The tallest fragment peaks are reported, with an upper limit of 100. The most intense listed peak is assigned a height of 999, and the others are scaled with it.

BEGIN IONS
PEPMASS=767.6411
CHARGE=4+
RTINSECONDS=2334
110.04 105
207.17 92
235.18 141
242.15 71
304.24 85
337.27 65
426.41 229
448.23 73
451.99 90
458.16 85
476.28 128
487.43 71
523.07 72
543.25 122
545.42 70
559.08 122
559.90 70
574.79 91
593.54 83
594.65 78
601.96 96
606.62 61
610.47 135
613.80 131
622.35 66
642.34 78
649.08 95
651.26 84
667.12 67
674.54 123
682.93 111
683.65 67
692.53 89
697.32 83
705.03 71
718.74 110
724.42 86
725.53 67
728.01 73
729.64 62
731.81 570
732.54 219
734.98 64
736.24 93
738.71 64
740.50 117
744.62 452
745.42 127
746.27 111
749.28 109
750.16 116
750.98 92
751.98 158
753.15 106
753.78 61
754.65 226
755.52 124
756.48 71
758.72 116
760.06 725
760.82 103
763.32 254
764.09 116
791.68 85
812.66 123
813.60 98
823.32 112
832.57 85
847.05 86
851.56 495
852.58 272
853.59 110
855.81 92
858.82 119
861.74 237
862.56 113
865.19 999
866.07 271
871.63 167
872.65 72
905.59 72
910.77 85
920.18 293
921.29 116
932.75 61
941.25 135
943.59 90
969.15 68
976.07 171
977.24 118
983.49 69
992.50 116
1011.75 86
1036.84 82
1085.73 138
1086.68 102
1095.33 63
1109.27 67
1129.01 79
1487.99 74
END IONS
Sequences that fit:
1) GSPPHPPAAPHAAASPHPSAFPHPGSPPQLR: very strong
Molecular formula: C139H203N43O37
Calculated monoisotopic mass: 3066.5325 Da
Error: +0.9 ppm
Explained intensity: 34%
Cleavages seen: 11 of 30
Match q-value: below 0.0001
From protein: Uncharacterized protein (TGME49_281650, S8F3L8)
Residues: 314-344
Taxon: Toxoplasma gondii
Order not shown by the fragments: G1-P3, P6-H11, A13-S15, P16-H17, P18-F21, P22-H23, G25-S26, P27-R31
Peaks accounted for:
y5: 610.47
y7: 754.65
y8: 851.56
y8++: 426.41
y10: 1085.73
y14: 1487.99
y14++: 744.62
y16++: 861.74
y19++: 976.07
y19+++: 651.26
y20++: 1011.75
y26+++: 865.19
y27+++: 910.77
b3: 242.15
b5: 476.28
b23++: 1109.27
a6: 545.42
precursor-H2O++++: 763.32
Imm-H: 110.04
y7 iso1: 755.52
y8 iso1: 852.58
y10 iso1: 1086.68

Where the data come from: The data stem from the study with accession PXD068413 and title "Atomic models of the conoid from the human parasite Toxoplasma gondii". Material from Toxoplasma gondii was analysed. enzyme=trypsin. Mass spectrometer used: Orbitrap Eclipse. Fragment tolerance: 0.5 m/z.